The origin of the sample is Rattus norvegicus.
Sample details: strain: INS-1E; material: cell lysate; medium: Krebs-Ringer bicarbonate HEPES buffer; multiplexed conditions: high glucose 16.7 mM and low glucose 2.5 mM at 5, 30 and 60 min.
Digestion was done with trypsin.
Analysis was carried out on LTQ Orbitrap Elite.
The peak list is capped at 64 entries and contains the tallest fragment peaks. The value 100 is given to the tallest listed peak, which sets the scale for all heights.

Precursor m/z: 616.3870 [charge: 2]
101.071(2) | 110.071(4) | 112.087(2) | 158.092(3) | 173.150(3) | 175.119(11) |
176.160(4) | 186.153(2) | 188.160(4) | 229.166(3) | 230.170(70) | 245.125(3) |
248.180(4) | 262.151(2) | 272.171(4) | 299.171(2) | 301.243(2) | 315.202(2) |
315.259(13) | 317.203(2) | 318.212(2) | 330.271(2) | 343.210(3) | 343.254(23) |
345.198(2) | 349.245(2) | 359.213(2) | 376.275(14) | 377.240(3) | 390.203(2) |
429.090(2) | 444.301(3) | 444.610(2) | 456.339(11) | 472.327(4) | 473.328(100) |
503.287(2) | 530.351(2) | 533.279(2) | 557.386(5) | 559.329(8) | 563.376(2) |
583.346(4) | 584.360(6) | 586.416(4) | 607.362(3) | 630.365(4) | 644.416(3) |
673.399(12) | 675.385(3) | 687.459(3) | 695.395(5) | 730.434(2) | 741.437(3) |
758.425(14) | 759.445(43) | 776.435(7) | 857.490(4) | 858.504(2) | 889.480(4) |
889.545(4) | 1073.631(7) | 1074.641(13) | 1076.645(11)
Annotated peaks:
m/z 230.170: tag ion
m/z 315.259: a1
m/z 343.254: b1
m/z 376.275: y1
m/z 456.339: b2
m/z 473.328: y2
m/z 557.386: b3
m/z 644.416: b4
m/z 675.385: y4
m/z 741.437: b5-H2O
m/z 758.425: y5-H2O
m/z 759.445: b5
m/z 776.435: y5
Candidate: (+229.16)-LLTSDPK(+229.16)
How sure: 0.99
Elemental formula: C50[13C]8H100N10[15N]2O16; Calculated monoisotopic mass: 1230.7589 Da; Share of listed intensity explained: 62%; Cleavages seen: 6 of 6; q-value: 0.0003; Protein: Succinate--CoA ligase [GDP-forming] subunit beta, mitochondrial (Suclg2, A0A8I6AHY6); Species: Rattus norvegicus; Precursor neutral mass: 1230.759 Da